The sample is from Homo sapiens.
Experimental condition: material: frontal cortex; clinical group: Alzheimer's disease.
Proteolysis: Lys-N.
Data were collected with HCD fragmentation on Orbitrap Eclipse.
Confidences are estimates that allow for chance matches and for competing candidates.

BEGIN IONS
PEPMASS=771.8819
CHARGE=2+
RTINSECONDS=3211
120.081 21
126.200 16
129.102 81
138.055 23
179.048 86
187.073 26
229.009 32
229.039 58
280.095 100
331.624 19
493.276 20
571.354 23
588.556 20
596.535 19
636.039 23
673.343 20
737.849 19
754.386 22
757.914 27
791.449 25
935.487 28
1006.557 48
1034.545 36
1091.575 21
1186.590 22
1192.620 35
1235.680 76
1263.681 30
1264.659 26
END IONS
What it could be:
* STRIIYGGSVTGATC(cam) (confidence 99%)
Modified residues: carbamidomethylation on C15 | Explained intensity: 41% | Source protein: Triosephosphate isomerase (TPI1, P60174) | Protein positions: 204-218 | Organism: Homo sapiens | Measured neutral mass: 1541.749 Da | Peptide ends: one end was not made by the enzyme
Ion assignments:
280.095 → y(2)
179.048 → y(1)
1006.557 → a(10)
1034.545 → b(10)
1192.620 → b(12)
1263.681 → b(13)
935.487 → b(9)
791.449 → b(7)
571.354 → b(5)